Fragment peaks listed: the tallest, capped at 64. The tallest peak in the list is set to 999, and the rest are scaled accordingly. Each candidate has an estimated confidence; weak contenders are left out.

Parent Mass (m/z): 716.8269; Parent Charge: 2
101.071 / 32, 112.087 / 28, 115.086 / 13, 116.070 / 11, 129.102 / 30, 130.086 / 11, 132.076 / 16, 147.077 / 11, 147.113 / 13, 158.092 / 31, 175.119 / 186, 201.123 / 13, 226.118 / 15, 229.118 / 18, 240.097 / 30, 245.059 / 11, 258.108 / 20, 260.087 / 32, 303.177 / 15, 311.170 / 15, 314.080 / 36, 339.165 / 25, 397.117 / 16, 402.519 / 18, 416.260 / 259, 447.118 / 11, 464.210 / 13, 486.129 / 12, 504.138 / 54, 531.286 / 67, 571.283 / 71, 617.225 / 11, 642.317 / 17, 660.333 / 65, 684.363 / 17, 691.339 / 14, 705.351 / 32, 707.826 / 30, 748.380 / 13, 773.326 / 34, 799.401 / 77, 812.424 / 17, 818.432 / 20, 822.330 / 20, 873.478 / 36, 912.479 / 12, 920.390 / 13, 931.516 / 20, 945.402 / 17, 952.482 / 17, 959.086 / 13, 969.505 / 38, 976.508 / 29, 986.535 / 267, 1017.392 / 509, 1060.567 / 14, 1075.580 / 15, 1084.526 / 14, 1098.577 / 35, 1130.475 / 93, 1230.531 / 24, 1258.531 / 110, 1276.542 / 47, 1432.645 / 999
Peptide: C(+39.99)TSDGLREDLQR (leaning)
Precursor neutral mass: 1431.639 Da
Marked peaks: 101.071 imm. Q, 112.087 imm. R-NH3, 158.092 y1-NH3, 175.119 y1, 201.123 int DL-CO, 229.118 int DL, 245.059 b2, 260.087 int SDG, 303.177 y2, 314.080 b3-H2O, 416.260 y3, 447.118 b4, 486.129 b5-H2O, 504.138 b5, 531.286 y4, 617.225 b6, 642.317 y5-H2O, 660.333 y5, 707.826 precursor-H2O(2+), 773.326 b7, 799.401 y6-NH3, 912.479 y7-NH3, 969.505 y8-NH3, 986.535 y8, 1017.392 b9, 1084.526 y9-NH3, 1130.475 b10, 1230.531 a11, 1258.531 b11, 1432.645 precursor

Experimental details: In terms of species, the sample is from Schistosoma mansoni. The sample: material: esophageal fragment of adult worm; time: adult, 45 days after mouse infection. Digestion was done with trypsin. Instrument = Q Exactive HF.